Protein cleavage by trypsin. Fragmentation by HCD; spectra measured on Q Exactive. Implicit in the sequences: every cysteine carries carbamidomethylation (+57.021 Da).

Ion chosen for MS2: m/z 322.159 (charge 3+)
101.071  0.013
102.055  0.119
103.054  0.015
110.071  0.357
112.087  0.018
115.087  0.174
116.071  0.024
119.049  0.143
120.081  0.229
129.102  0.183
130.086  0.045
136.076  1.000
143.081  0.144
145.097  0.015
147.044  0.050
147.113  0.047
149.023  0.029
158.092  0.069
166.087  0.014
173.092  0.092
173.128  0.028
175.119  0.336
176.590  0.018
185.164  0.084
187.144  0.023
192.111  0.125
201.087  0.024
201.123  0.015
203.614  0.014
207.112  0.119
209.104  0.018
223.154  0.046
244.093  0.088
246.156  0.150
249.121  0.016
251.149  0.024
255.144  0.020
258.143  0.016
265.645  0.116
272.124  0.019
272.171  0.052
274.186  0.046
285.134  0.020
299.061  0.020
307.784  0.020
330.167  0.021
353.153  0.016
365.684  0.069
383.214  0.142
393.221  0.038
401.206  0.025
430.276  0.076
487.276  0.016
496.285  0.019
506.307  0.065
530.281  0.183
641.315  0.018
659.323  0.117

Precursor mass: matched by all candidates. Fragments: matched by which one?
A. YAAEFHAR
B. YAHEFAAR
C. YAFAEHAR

YAAEFHAR, listed as A. Matched b and y ions: 10 for A, 4 for B and 6 for C.

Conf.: secure, 99%
Peak assignments: 175.119 y1, 246.156 y2, 383.214 y3, 192.111 y3^2, 530.281 y4, 265.645 y4^2, 659.323 y5, 330.167 y5^2, 365.684 y6^2, 401.206 y7^2, 158.092 y1-17, 641.315 y5-18, 207.112 a2, 115.087 int. AA-28, 143.081 int. AA, 173.092 int. AE-28, 201.087 int. AE, 209.104 int. HA, 272.124 int. AAE, 285.134 int. FH, 102.055 imm E, 110.071 imm H, 112.087 imm R-17, 120.081 imm F, 136.076 imm Y